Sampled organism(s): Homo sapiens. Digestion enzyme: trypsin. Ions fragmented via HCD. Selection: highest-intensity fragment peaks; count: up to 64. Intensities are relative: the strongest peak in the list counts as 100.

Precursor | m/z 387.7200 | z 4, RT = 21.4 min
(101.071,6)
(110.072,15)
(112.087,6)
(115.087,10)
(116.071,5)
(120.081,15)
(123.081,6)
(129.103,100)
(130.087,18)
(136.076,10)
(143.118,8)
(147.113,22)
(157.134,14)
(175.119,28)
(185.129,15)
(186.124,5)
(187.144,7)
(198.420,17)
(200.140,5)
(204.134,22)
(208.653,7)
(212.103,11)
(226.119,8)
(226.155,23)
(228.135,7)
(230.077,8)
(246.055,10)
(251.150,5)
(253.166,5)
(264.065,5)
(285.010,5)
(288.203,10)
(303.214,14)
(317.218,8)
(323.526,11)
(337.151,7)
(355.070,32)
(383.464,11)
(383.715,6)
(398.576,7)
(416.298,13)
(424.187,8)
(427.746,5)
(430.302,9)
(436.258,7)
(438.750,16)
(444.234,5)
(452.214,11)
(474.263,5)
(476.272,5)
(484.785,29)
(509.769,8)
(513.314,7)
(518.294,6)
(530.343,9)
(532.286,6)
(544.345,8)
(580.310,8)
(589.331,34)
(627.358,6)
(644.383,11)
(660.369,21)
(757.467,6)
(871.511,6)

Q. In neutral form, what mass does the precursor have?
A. The value is 1546.851 Da, the product of (m/z − 1.00728) and 4.

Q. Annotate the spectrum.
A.
y1	147.11
y2	303.21
y3	416.30
y3^2+	208.65
y4	530.34
y5	644.38
y6	757.47
y7	871.51
y7^2+	436.26
y8^2+	484.79
y8^3+	323.53
y10^3+	398.58
b4	452.21
b5	580.31
b9^2+	509.77
y1-H2O	129.10
y1-NH3	130.09
y3-NH3^2+	200.14
y4-NH3	513.31
y5-NH3	627.36
y7-NH3^2+	427.75
y8-NH3^2+	476.27
b3-H2O	337.15
b8-NH3^2+	444.23
prec-NH3^4+	383.46
immonium Q	101.07
immonium R-NH3	112.09
prec-NH3^4+ M+1	383.72

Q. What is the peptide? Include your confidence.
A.
1. (-17.03)-QDKPKPNLNNLRK [fairly confident, 90%]

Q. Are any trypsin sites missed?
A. 1, located after R12.